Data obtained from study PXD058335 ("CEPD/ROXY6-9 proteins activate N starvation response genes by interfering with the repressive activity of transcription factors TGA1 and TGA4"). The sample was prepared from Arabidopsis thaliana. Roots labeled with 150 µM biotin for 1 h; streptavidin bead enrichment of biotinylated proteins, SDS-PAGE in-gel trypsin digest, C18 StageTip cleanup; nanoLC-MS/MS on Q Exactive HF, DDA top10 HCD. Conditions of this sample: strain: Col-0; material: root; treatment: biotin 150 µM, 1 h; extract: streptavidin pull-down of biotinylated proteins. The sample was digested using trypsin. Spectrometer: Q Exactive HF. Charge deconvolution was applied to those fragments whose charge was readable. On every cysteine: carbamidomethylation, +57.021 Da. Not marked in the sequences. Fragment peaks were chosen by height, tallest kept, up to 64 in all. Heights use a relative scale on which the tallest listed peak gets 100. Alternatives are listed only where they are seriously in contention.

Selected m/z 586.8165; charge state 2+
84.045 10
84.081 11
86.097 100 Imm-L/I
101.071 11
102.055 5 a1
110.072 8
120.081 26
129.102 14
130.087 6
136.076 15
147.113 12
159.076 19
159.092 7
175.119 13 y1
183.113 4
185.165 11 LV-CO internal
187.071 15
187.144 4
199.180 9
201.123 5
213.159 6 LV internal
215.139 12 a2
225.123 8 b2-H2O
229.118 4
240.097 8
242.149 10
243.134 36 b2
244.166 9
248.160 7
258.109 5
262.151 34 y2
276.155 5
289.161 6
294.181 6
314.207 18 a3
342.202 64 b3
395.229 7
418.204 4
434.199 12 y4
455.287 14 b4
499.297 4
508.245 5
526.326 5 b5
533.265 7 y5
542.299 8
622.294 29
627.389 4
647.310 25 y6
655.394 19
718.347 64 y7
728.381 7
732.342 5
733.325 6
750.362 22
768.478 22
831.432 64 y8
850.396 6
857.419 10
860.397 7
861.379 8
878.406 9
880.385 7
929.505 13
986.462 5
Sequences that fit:
#1 (+27.99)-TLVIANVGDSR (0.85)
Calculated monoisotopic mass: 1171.6197 Da
Error: -1.1 ppm
Intensity explained: 53%
Bond coverage: 8 of 10
Neutral mass: 1171.618 Da